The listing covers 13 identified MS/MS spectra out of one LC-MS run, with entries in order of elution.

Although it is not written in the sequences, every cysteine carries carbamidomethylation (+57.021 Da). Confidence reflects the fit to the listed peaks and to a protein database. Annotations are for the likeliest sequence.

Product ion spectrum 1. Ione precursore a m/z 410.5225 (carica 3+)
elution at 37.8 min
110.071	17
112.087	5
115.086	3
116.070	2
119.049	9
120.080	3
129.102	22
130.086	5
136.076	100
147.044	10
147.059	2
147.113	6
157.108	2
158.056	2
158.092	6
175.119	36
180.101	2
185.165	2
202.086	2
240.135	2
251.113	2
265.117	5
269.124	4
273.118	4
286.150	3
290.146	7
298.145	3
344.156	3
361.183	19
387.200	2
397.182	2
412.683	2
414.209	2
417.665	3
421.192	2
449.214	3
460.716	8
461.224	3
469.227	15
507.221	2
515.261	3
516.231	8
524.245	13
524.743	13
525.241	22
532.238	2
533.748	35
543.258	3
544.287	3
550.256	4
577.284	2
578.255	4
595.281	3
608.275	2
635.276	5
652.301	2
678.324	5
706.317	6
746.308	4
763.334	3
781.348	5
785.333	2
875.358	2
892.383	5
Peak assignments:
m/z 175.119: y1 +R
m/z 290.146: y2 +D
m/z 361.183: y3 +A
m/z 524.245: y4 +Y
m/z 652.301: y5 +Q
m/z 781.348: y6 +E
m/z 469.227: y7²⁺ +R
m/z 533.748: y8²⁺ +E
m/z 449.214: b3 +YER
m/z 578.255: b4 +E
m/z 706.317: b5 +Q
m/z 157.108: y1-H2O
m/z 158.092: y1-NH3
m/z 273.118: y2-NH3
m/z 344.156: y3-NH3
m/z 507.221: y4-NH3
m/z 635.276: y5-NH3
m/z 763.334: y6-H2O
m/z 460.716: y7-NH3²⁺
m/z 524.743: y8-H2O²⁺
m/z 525.241: y8-NH3²⁺
m/z 265.117: a2
m/z 678.324: a5
m/z 286.150: internal ER
m/z 414.209: internal REQ
m/z 112.087: immonium R-NH3
m/z 136.076: immonium Y
Candidates:
#1 YEREQYADR (99%)
Calculated monoisotopic mass: 1228.5473 Da

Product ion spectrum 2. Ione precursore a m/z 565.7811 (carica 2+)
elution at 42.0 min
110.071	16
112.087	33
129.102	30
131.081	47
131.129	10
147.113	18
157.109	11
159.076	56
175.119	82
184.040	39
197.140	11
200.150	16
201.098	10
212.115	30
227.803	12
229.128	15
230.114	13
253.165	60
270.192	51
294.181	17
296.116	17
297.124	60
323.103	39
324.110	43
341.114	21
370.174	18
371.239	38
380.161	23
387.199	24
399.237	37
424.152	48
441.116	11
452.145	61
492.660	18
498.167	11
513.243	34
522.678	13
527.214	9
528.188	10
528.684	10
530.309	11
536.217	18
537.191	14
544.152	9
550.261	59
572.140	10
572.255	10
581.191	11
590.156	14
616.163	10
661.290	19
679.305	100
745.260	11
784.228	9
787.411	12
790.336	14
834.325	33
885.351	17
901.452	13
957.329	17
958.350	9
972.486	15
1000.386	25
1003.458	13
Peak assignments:
m/z 147.113: y1 +K
m/z 294.181: y2 +F
m/z 530.309: y4 +HV
m/z 787.411: y6 +EQ
m/z 901.452: y7 +N
m/z 972.486: y8 +A
m/z 159.076: b2 +SA
m/z 230.114: b3 +A
m/z 129.102: y1-H2O
m/z 131.081: a2
m/z 110.071: immonium H
Candidates:
#1 SAANEQHVFK (90%)
Calculated monoisotopic mass: 1129.5516 Da

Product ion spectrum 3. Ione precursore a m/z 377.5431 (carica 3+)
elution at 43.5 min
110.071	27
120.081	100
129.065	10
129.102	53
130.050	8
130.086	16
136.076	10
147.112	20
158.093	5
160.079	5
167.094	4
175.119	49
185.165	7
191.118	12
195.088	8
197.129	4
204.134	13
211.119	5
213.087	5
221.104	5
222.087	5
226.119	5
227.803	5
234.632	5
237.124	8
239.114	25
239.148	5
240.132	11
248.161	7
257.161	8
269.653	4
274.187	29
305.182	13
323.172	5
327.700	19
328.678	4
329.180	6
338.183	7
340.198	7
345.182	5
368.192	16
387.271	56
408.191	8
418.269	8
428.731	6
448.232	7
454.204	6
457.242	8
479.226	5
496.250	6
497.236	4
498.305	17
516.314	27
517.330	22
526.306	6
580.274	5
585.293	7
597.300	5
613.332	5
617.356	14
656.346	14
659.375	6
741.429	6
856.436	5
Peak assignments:
m/z 175.119: y1 +R
m/z 274.187: y2 +V
m/z 387.271: y3 +L
m/z 516.314: y4 +E
m/z 617.356: y5 +T
m/z 257.161: b2 +QK
m/z 158.093: y1-NH3
m/z 498.305: y4-H2O
m/z 428.731: y8-H2O²⁺
m/z 239.148: b2-H2O
m/z 240.132: b2-NH3
m/z 120.081: b2-H2O²⁺
m/z 368.192: b4-NH3
m/z 496.250: b5-H2O
m/z 497.236: b5-NH3
m/z 597.300: b6-H2O
m/z 129.065: internal GA
Candidates:
#1 QKGAETELVR (90%)
Calculated monoisotopic mass: 1129.6091 Da

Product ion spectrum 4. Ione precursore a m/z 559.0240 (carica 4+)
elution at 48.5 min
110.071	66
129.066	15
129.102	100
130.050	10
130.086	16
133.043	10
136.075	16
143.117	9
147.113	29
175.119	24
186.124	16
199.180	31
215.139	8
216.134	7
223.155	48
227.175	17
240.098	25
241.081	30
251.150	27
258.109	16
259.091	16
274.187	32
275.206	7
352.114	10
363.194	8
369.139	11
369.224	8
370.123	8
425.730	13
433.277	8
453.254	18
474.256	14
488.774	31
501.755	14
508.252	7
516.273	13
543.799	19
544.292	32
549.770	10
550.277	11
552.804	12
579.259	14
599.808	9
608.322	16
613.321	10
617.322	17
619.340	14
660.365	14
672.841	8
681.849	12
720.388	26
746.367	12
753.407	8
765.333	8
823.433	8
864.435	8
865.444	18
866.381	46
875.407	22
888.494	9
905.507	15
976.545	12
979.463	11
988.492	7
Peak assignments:
m/z 147.113: y1 +K
m/z 275.206: y2 +K
m/z 433.277: y4 +AS
m/z 619.340: y6 +GE
m/z 720.388: y7 +T
m/z 905.507: y9 +GK
m/z 453.254: y9²⁺
m/z 976.545: y10 +A
m/z 488.774: y10²⁺
m/z 552.804: y11²⁺ +Q
m/z 617.322: y12²⁺ +E
m/z 681.849: y13²⁺ +E
m/z 746.367: y14²⁺ +E
m/z 875.407: y16²⁺ +EE
m/z 227.175: b2 +IL
m/z 613.321: b5 +EQE
m/z 129.102: y1-H2O
m/z 130.086: y1-NH3
m/z 543.799: y11-H2O²⁺
m/z 544.292: y11-NH3²⁺
m/z 608.322: y12-H2O²⁺
m/z 672.841: y13-H2O²⁺
m/z 199.180: a2
m/z 240.098: internal GEA-H2O
m/z 258.109: internal GEA
Candidates:
#1 ILEQEEEEEQAGKTGEASKK (99%)
Calculated monoisotopic mass: 2232.0758 Da

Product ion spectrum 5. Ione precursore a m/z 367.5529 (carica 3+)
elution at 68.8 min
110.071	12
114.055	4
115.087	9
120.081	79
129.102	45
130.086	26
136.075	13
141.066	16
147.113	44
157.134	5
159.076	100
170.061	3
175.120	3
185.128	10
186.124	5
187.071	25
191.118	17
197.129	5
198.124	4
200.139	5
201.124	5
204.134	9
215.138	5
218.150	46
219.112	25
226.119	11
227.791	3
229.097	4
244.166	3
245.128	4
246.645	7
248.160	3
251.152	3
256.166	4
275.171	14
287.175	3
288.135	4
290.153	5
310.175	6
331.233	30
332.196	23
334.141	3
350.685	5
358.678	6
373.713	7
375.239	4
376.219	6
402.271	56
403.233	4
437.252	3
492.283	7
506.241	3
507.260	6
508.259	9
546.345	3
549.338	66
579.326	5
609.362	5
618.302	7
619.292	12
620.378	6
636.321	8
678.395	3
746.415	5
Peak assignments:
m/z 147.113: y1 +K
m/z 310.175: y2 +Y
m/z 609.362: y5 +SLV
m/z 746.415: y6 +H
m/z 373.713: y6²⁺
m/z 579.326: b6
m/z 129.102: y1-H2O
m/z 130.086: y1-NH3
m/z 110.071: immonium H
m/z 136.075: immonium Y
Candidates:
#1 LGAIHSLVYK (90%)
Calculated monoisotopic mass: 1099.6390 Da

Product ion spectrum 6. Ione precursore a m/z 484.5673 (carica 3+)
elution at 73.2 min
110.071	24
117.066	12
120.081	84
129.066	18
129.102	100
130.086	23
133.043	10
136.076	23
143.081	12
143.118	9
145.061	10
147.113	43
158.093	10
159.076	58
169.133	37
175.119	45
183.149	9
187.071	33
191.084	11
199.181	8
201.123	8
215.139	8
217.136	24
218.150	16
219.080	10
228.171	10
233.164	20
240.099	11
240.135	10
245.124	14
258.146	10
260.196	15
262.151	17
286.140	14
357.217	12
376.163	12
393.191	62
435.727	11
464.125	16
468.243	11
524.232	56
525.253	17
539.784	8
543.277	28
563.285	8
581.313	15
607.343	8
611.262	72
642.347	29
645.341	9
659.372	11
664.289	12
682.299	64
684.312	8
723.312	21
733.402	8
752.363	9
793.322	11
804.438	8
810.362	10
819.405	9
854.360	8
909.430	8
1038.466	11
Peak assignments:
m/z 175.119: y1 +R
m/z 262.151: y2 +S
m/z 393.191: y3 +M
m/z 524.232: y4 +M
m/z 611.262: y5 +S
m/z 682.299: y6 +A
m/z 810.362: y7 +Q
m/z 909.430: y8 +V
m/z 1038.466: y9 +E
m/z 187.071: b2 +DA
m/z 286.140: b3 +V
m/z 543.277: b5 +KE
m/z 642.347: b6 +V
m/z 158.093: y1-NH3
m/z 245.124: y2-NH3
m/z 376.163: y3-NH3
m/z 664.289: y6-H2O
m/z 793.322: y7-NH3
m/z 159.076: a2
m/z 258.146: a3
m/z 191.084: internal SM-CO
m/z 219.080: internal SM
m/z 228.171: internal VK
Candidates:
#1 DAVKEVQASMMSR (90%)
Calculated monoisotopic mass: 1450.6908 Da

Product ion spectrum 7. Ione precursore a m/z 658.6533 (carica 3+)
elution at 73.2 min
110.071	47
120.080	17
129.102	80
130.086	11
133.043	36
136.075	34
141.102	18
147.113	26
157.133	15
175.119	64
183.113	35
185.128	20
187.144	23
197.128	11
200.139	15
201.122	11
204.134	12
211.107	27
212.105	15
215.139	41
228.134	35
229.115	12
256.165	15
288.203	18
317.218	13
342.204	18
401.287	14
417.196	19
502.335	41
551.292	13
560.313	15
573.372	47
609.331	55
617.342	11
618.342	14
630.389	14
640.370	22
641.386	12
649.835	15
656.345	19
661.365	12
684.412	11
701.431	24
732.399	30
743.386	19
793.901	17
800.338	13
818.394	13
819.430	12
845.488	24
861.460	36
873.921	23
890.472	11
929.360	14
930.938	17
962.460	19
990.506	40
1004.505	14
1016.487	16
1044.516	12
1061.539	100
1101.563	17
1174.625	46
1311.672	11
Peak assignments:
m/z 175.119: y1 +R
m/z 288.203: y2 +L
m/z 401.287: y3 +L
m/z 502.335: y4 +T
m/z 573.372: y5 +A
m/z 701.431: y6 +Q
m/z 861.460: y7 +C
m/z 990.506: y8 +E
m/z 1061.539: y9 +A
m/z 1174.625: y10 +L
m/z 1311.672: y11 +H
m/z 656.345: y11²⁺
m/z 793.901: y14²⁺ +TSS
m/z 873.921: y15²⁺ +C
m/z 930.938: y16²⁺ +N
m/z 228.134: b2 +LN
m/z 800.338: b7
m/z 1044.516: y9-NH3
m/z 211.107: b2-NH3
m/z 200.139: a2
m/z 157.133: internal LA-CO
m/z 185.128: internal LA
m/z 187.144: internal TL-CO
m/z 197.128: internal TL-H2O
m/z 215.139: internal TL
m/z 110.071: immonium H
m/z 133.043: immonium C(cam)
Candidates:
#1 LNCTSSHLAECQATLLR (99%)
Calculated monoisotopic mass: 1972.9459 Da

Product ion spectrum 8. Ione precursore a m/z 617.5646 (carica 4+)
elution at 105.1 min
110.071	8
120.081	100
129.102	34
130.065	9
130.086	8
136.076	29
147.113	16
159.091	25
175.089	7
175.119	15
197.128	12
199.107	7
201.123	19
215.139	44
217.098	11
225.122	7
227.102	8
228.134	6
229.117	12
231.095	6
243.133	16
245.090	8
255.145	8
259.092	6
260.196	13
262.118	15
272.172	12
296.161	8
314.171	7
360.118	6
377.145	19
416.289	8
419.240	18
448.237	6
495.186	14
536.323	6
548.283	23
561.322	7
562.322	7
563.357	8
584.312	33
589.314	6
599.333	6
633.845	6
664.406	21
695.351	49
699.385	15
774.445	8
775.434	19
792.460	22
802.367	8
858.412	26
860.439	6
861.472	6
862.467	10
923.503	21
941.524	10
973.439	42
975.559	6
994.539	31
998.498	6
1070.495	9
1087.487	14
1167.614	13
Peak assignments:
m/z 175.119: y1 +R
m/z 536.323: y4 +FLT
m/z 699.385: y5 +Y
m/z 941.524: y7 +NK
m/z 1167.614: y9 +PE
m/z 584.312: y9²⁺
m/z 633.845: y10²⁺ +V
m/z 243.133: b2 +EL
m/z 923.503: y7-H2O
m/z 860.439: y14-H2O²⁺
m/z 225.122: b2-H2O
m/z 1070.495: b9-H2O
m/z 215.139: a2
m/z 120.081: immonium F
m/z 136.076: immonium Y
m/z 159.091: immonium W
Candidates:
#1 ELKETEGWDIVPENKYFLTR (90%)
Calculated monoisotopic mass: 2466.2431 Da
Another precursor seems to contribute: FNDYFEFPR, 2+, precursor 617.78. Ions: b2 262.118, y2 272.172, b3 377.145, y3 419.240, y4 548.283, y5 695.351, y6 858.412, y7 973.439, y8 1087.487

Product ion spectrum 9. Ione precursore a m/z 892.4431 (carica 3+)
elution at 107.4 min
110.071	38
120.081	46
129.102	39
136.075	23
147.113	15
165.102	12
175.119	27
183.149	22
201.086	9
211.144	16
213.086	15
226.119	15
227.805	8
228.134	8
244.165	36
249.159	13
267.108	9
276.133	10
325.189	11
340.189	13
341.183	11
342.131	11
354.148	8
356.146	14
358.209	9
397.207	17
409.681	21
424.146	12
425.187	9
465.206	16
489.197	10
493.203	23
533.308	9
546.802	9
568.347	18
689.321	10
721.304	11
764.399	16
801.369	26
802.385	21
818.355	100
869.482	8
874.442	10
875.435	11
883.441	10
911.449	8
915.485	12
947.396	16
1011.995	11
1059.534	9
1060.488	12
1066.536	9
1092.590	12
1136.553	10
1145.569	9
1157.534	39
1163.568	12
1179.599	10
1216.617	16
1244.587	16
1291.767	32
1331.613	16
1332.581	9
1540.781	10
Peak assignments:
m/z 175.119: y1 +R
m/z 721.304: y7
m/z 818.355: y8 +P
m/z 409.681: y8²⁺
m/z 947.396: y9 +E
m/z 1060.488: y10 +L
m/z 1157.534: y11 +P
m/z 1244.587: y12 +S
m/z 1331.613: y13 +S
m/z 533.308: b4
m/z 465.206: y9-H2O²⁺
m/z 249.159: a2
m/z 226.119: internal PGA
m/z 340.189: internal PLE
m/z 342.131: internal PDE
m/z 397.207: internal LEPG
m/z 489.197: internal PDEF
m/z 120.081: immonium F
m/z 136.075: immonium Y
Candidates:
#1 YIKQPLPDEFLSSPLEPGACNGSR (90%)
Calculated monoisotopic mass: 2674.3061 Da

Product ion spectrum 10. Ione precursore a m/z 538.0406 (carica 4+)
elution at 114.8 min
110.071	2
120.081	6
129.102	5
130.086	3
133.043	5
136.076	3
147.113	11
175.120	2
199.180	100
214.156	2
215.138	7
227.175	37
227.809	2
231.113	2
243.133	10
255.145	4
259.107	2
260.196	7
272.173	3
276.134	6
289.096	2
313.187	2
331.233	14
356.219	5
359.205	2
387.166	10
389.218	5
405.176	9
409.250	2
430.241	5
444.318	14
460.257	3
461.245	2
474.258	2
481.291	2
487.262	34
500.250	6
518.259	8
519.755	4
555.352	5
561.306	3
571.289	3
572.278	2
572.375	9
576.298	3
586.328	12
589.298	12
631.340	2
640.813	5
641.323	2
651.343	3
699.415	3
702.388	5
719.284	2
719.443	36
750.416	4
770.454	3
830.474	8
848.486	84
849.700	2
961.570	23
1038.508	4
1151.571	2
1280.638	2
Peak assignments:
m/z 175.120: y1 +R
m/z 272.173: y2 +P
m/z 359.205: y3 +S
m/z 430.241: y4 +A
m/z 487.262: y5 +G
m/z 586.328: y6 +V
m/z 699.415: y7 +L
m/z 770.454: y8 +A
m/z 227.175: b2 +LL
m/z 651.343: b6
m/z 750.416: b7 +V
m/z 1038.508: b9 +CQ
m/z 519.755: b9²⁺
m/z 576.298: b10²⁺ +L
m/z 1280.638: b11 +E
m/z 640.813: b11²⁺
m/z 255.145: y2-NH3
m/z 199.180: a2
m/z 110.071: immonium H
m/z 133.043: immonium C(cam)
Candidates:
#1 LLHTADVCQLEVALVGASPR (99%)
Calculated monoisotopic mass: 2148.1361 Da
Another precursor seems to contribute: LLEFQLALK, 2+, precursor 537.83. Ions: y1 147.113, y2 260.196, y3 331.233, b3 356.219, y4 444.318, y5 572.375, y6 719.443, y7 848.486, y8 961.570

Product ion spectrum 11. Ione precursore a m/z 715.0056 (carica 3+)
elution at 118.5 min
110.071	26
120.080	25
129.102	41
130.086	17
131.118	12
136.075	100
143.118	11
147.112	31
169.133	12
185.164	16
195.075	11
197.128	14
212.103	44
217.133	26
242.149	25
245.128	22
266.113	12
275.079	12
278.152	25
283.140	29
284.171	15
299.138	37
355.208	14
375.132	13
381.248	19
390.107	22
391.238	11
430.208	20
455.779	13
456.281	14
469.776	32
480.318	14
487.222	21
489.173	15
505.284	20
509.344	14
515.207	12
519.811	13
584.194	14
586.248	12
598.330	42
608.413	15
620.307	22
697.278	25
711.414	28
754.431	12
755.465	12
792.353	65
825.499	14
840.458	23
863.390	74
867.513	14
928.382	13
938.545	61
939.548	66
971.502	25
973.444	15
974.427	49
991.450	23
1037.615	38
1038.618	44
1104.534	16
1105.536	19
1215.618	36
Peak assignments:
m/z 147.112: y1 +K
m/z 284.171: y2 +H
m/z 355.208: y3 +A
m/z 598.330: y6 +GSV
m/z 711.414: y7 +I
m/z 840.458: y8 +E
m/z 971.502: y9 +M
m/z 1215.618: y11 +PF
m/z 928.382: b7
m/z 129.102: y1-H2O
m/z 130.086: y1-NH3
m/z 299.138: a2
m/z 375.132: internal CDV
m/z 390.107: internal NCD
m/z 489.173: internal NCDV
m/z 110.071: immonium H
m/z 120.080: immonium F
m/z 136.075: immonium Y
Candidates:
#1 YYNCDVLPFMEIGSVAHK (90%)
Calculated monoisotopic mass: 2141.9914 Da

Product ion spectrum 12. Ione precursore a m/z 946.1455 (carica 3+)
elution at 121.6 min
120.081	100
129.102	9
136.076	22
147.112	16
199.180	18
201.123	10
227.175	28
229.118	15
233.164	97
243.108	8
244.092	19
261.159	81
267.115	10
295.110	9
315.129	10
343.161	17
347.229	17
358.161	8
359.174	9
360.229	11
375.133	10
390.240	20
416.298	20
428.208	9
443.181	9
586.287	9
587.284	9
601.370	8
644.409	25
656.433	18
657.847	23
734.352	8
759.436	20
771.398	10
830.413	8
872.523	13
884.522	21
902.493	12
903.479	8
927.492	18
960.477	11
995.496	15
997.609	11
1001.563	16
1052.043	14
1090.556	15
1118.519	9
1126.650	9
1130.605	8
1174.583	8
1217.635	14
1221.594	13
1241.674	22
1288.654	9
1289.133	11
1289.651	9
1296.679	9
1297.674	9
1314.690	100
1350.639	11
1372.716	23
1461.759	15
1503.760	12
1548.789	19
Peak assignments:
m/z 147.112: y1 +K
m/z 416.298: y3 +RI
m/z 644.409: y5 +LD
m/z 759.436: y6 +D
m/z 872.523: y7 +I
m/z 1001.563: y8 +E
m/z 1130.605: y9 +E
m/z 1217.635: y10 +S
m/z 1314.690: y11 +P
m/z 657.847: y11²⁺
m/z 1461.759: y12 +F
m/z 1548.789: y13 +S
m/z 995.496: y17²⁺
m/z 1052.043: y18²⁺ +L
m/z 1174.583: y20²⁺ +NM
m/z 261.159: b2 +FL
m/z 360.229: b3 +V
m/z 734.352: b6 +ENM
m/z 129.102: y1-H2O
m/z 1296.679: y11-H2O
m/z 1297.674: y11-NH3
m/z 586.287: b5-NH3
m/z 830.413: b7-NH3
m/z 233.164: a2
m/z 201.123: internal VE-CO
m/z 229.118: internal VE
m/z 243.108: internal NQ
m/z 244.092: internal EN
m/z 343.161: internal VEN
m/z 358.161: internal EID
m/z 359.174: internal NML
m/z 375.133: internal ENM
m/z 120.081: immonium F
Candidates:
#1 FLVENMLANQQSFPSEEIDLDRIK (99%)
Calculated monoisotopic mass: 2835.4113 Da
Another precursor seems to contribute: ILYMMDEINNPVLTVK, 2+, precursor 947.00. Ions: b2 227.175, y3 347.229, b3 390.240, y6 656.433, y8 884.522, y9 997.609, y10 1126.650, y11 1241.674, y12 1372.716, y13 1503.760

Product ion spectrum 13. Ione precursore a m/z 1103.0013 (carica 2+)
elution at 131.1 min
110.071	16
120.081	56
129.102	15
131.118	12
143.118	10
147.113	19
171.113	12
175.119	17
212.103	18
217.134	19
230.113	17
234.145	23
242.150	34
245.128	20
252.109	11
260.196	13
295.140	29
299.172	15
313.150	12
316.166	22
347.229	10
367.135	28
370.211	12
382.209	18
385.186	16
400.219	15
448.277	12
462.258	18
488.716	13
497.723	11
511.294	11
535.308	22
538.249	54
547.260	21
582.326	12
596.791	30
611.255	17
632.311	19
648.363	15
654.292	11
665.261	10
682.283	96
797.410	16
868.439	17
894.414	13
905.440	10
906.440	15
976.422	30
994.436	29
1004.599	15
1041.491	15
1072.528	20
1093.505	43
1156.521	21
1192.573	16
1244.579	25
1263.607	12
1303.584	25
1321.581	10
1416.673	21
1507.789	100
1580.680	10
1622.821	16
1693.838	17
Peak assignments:
m/z 147.113: y1 +K
m/z 260.196: y2 +L
m/z 462.258: y4 +SD
m/z 648.363: y6 +SV
m/z 894.414: y8 +MD
m/z 1041.491: y9 +F
m/z 1156.521: y10 +D
m/z 1303.584: y11 +F
m/z 1416.673: y12 +L
m/z 242.150: b2 +LQ
m/z 370.211: b3 +Q
m/z 129.102: y1-H2O
m/z 120.081: immonium F
Candidates:
#1 LQQCCVLFDFMDSVSDLK (99%)
Calculated monoisotopic mass: 2203.9952 Da
Another precursor seems to contribute: GIQTLADPGSFDSNAFALLLR, 2+, precursor 1103.58. Ions: b2 171.113, y1 175.119, b3 299.172, b4 400.219, y14 1507.789, y15 1622.821

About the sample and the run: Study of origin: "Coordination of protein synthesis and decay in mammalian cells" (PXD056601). Taxonomy: Mus musculus. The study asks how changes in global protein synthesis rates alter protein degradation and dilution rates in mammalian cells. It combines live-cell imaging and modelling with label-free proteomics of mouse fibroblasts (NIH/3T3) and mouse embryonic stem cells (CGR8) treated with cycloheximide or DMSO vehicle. enzyme=trypsin. Spectra from Orbitrap Exploris 480, fragmentation method HCD.